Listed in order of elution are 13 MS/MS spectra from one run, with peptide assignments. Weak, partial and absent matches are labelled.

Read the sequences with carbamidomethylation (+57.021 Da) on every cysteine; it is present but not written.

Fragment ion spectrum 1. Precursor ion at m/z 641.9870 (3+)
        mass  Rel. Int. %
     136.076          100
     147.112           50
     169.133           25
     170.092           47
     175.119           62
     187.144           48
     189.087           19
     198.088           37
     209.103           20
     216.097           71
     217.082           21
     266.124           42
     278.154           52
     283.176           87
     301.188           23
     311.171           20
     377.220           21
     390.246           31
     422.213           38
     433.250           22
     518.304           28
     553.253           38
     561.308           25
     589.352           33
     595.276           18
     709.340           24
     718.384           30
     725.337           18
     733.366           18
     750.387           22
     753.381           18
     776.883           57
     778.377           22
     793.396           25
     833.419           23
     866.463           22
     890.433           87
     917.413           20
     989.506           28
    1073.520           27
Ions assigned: nothing assigned
Likeliest peptide: no reliable match

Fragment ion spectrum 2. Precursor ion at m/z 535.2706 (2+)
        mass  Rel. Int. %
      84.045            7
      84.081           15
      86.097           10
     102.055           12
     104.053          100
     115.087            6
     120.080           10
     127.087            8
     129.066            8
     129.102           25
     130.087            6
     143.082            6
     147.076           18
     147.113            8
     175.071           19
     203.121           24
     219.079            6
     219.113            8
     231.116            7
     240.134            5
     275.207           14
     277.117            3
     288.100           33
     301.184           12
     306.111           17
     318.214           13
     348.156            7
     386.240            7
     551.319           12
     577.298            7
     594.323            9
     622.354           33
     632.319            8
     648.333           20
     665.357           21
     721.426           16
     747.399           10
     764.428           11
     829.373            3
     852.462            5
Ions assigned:
147.113	y1
318.214	y2
594.323	y4
665.357	y5
764.428	y6
175.071	b2
306.111	b3
129.102	y1-18
130.087	y1-17
301.184	y2-17
577.298	y4-17
648.333	y5-17
747.399	y6-17
288.100	b3-18
147.076	a2
203.121	internal MV-28
219.079	internal SM
219.113	internal AF
231.116	internal MV
277.117	internal FE
348.156	internal AFE
84.045	Imm-E-18
84.081	Imm-K-17
102.055	Imm-E
104.053	Imm-M
120.080	Imm-F
Likeliest peptide: SSMVAFEK(+43.01)K (likely, 80%); else something else (long shot, 20%)

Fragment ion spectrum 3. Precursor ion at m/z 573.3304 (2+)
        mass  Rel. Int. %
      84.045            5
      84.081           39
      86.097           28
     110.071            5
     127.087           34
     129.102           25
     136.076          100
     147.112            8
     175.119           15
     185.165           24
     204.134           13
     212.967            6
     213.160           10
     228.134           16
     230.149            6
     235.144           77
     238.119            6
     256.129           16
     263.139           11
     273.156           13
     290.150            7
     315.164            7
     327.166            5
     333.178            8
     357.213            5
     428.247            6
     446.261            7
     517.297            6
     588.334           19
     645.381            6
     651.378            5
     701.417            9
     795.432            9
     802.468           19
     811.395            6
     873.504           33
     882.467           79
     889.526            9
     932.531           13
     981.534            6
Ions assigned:
147.112	y1
204.134	y2
333.178	y3
446.261	y4
517.297	y5
588.334	y6
701.417	y7
802.468	y8
873.504	y9
273.156	b2
129.102	y1-18
315.164	y3-18
428.247	y4-18
256.129	b2-17
327.166	b3-17
981.534	b10-18
357.213	internal ATIA
84.045	Imm-E-18
84.081	Imm-K-17
86.097	Imm-L/I
Likeliest peptide: TK(+43.01)ATIAALEGK (very likely, 90%)

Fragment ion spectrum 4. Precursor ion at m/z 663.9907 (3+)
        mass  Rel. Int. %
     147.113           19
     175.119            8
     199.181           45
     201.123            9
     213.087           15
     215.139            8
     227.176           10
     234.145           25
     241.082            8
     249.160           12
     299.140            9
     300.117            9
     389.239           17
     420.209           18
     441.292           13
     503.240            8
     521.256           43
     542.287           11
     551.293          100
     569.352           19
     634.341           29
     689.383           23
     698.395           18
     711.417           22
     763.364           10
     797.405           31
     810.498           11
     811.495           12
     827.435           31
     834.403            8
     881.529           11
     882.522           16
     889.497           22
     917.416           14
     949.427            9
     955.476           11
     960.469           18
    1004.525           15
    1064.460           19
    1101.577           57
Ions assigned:
147.113	y1
389.239	y3
763.364	y6
834.403	y7
949.427	y8
1064.460	y9
441.292	b3
569.352	b4
698.395	b5
827.435	b6
Likeliest peptide: RK(+43.01)LQEEVDDANMELEK (very likely, 85%); else something else (long shot, 15%)

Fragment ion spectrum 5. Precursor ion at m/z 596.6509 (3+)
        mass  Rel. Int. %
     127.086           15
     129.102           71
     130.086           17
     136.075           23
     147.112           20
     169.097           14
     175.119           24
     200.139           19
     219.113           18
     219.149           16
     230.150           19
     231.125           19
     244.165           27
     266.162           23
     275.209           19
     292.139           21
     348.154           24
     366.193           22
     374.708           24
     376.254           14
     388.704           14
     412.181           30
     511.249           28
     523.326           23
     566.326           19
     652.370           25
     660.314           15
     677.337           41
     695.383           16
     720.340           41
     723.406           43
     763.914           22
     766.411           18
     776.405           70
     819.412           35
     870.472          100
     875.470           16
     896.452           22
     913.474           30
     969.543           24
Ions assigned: nothing assigned
Likeliest peptide: none found

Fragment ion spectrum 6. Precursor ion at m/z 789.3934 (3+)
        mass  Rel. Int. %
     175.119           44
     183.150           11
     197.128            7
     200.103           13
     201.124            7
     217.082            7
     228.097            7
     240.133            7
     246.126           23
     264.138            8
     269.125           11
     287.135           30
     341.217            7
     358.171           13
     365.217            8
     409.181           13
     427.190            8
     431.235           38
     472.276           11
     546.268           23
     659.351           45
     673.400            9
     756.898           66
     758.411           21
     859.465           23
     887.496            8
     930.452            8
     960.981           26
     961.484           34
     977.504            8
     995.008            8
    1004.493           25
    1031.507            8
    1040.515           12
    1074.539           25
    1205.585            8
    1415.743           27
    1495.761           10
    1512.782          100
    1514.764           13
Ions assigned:
175.119	y1
431.235	y3
546.268	y4
659.351	y5
758.411	y6
859.465	y7
1074.539	y9
1205.585	y10
1415.743	y12
1512.782	y13
756.898	y13(2+)
960.981	y17(2+)
1004.493	y18(2+)
287.135	b3
358.171	b4
427.190	b9(2+)
1495.761	y13-17
1031.507	y19-17(2+)
269.125	b3-18
200.103	internal AQ
201.124	internal TV
409.181	internal PSSH
961.484	y17(2+) iso1
Likeliest peptide: SAQASPSSHPPLMTNTVLDQQR picked at isotope +1 (near certain, 99%)

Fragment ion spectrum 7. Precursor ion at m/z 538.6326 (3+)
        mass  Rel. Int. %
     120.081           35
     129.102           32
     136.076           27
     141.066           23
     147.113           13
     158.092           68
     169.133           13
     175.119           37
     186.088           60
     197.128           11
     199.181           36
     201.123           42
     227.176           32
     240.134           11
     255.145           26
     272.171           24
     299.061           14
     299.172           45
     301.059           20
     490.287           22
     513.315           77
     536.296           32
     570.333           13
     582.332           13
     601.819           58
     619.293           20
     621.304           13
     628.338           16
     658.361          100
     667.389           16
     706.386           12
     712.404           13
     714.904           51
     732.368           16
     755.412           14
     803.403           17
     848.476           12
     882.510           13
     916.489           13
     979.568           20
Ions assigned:
175.119	y1
272.171	y2
513.315	y5
628.338	y6
536.296	y10(2+)
601.819	y11(2+)
658.361	y12(2+)
714.904	y13(2+)
186.088	b2
299.172	b3
255.145	y2-17
706.386	y13-17(2+)
158.092	a2
199.181	internal IL-28
201.123	internal SL
227.176	internal IL
Likeliest peptide: NAILMSLSRN(+0.98)GLAPR (near certain, 98%)

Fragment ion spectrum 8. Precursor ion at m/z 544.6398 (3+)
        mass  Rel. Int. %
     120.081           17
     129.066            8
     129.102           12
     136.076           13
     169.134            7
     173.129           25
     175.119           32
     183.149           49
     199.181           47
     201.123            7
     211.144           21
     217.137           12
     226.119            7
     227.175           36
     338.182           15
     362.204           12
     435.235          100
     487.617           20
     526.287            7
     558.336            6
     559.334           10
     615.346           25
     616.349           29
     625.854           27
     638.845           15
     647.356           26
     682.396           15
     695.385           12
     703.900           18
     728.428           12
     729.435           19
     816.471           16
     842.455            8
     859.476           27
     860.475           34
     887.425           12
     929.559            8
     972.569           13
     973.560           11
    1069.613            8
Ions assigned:
175.119	y1
338.182	y2
435.235	y3
526.287	y8(2+)
647.356	y10(2+)
703.900	y11(2+)
129.066	b2
226.119	b3
638.845	y10-17(2+)
695.385	y11-17(2+)
120.081	Imm-F
136.076	Imm-Y
Likeliest peptide: GAPLAK(+43.01)VVFRDPYR (very likely, 85%); else something else (long shot, 15%)

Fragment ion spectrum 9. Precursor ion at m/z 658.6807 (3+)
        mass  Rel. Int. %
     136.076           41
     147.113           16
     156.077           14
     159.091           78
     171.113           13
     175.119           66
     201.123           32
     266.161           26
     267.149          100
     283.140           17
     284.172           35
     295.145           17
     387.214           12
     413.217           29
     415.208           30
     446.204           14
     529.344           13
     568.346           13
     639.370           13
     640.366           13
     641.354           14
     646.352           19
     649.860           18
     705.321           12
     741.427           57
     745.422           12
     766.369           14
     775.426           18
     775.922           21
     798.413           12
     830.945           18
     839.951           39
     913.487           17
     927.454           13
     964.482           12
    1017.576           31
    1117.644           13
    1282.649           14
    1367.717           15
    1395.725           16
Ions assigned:
147.113	y1
284.172	y2
775.426	y13(2+)
839.951	y14(2+)
913.487	y15(2+)
295.145	b2
964.482	b8
266.161	y2-18
830.945	y14-18(2+)
267.149	a2
775.922	y13(2+) iso1
Likeliest peptide: FFEADRVVQELQNIHK picked at isotope +1 (very likely, 90%)

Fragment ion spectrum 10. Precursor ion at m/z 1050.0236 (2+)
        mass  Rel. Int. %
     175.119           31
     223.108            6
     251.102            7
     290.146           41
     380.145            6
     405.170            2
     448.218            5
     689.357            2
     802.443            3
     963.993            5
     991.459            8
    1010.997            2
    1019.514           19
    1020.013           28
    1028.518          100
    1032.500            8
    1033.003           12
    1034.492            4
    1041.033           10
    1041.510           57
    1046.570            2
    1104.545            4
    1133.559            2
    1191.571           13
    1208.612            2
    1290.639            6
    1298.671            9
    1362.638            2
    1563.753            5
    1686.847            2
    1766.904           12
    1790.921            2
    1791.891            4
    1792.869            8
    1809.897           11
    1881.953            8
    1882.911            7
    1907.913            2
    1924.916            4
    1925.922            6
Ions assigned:
175.119	y1
290.146	y2
405.170	y3
1208.612	y10
963.993	y16(2+)
448.218	b3
1809.897	b15
1924.916	b16
991.459	y8-17
1104.545	y9-17
1191.571	y10-17
1290.639	y11-17
1563.753	y13-17
1791.891	b15-18
1792.869	b15-17
1907.913	b16-17
1041.510	prec-17(2+)
1925.922	b16 iso1
Likeliest peptide: (+43.01)-EFKACLVSLGYNIRDDR (long shot, 35%); else something else (likely, 65%)

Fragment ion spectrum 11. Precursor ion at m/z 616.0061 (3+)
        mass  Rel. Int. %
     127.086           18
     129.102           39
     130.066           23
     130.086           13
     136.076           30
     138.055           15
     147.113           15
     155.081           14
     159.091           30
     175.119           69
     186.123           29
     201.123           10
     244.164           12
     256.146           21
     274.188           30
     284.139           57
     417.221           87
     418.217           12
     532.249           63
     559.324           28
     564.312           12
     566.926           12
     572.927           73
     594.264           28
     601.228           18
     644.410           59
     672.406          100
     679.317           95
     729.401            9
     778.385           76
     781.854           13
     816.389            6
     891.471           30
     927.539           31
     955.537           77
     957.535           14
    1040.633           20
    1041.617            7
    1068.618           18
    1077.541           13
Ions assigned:
175.119	y1
417.221	y3
532.249	y4
679.317	y5
778.385	y6
891.471	y7
1077.541	y8
186.123	b3(2+)
559.324	b5
672.406	b6
955.537	b8
1068.618	b9
644.410	a6
927.539	a8
1040.633	a9
201.123	internal SI
256.146	internal PW-28
284.139	internal PW
159.091	Imm-W
Likeliest peptide: RTITSIPWIVFN(+0.98)NQR (near certain, 98%)

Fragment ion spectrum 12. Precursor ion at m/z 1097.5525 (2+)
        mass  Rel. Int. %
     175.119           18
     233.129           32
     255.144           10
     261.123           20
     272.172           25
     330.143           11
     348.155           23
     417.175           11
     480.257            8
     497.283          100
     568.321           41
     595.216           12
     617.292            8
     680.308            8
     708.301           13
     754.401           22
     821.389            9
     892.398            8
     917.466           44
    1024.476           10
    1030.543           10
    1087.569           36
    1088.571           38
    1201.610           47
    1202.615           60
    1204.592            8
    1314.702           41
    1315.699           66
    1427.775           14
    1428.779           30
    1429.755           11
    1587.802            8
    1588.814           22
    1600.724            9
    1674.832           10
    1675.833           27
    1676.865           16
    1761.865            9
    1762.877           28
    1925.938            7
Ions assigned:
175.119	y1
272.172	y2
497.283	y5
568.321	y6
754.401	y7
917.466	y8
1030.543	y9
1087.569	y10
1201.610	y11
1314.702	y12
1427.775	y13
1587.802	y14
1674.832	y15
1761.865	y16
255.144	y2-17
480.257	y5-17
233.129	internal PY-28
261.123	internal PY
330.143	internal PYS-18
348.155	internal PYS
595.216	internal PYSSC
708.301	internal PYSSCI
1088.571	y10 iso1
1202.615	y11 iso1
1315.699	y12 iso1
1428.779	y13 iso1
1588.814	y14 iso1
1675.833	y15 iso1
1762.877	y16 iso1
Likeliest peptide: VAPYSSCIINGIYWAPGAPR picked at isotope +2 (likely, 75%); else VAPYSSCIIN(+0.98)GIYWAPGAPR picked at isotope +1 (long shot, 20%)
Deamidation and a 13C precursor both add about 1 Da.

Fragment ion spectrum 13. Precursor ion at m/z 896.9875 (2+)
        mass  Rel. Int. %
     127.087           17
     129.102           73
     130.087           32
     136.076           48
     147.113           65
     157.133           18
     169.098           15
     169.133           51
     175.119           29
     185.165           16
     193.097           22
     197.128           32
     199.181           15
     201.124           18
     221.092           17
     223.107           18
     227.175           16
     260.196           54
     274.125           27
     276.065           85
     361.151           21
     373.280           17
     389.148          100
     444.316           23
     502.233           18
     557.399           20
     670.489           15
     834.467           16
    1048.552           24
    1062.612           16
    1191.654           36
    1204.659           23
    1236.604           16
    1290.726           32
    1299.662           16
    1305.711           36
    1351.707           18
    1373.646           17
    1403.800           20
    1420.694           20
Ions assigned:
147.113	y1
260.196	y2
1062.612	y9
1191.654	y10
1290.726	y11
1403.800	y12
276.065	b2
389.148	b3
502.233	b4
129.102	y1-18
130.087	y1-17
361.151	a3
199.181	internal II-28
227.175	internal II
Likeliest peptide: CDIIVEAVFEDLKLK picked at isotope +1 (very likely, 90%)

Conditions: Source organism: Dreissena polymorpha. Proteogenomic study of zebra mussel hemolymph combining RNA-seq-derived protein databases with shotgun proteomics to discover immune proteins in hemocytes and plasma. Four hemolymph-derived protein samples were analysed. The proteins were cleaved with trypsin. Data were collected on Q Exactive.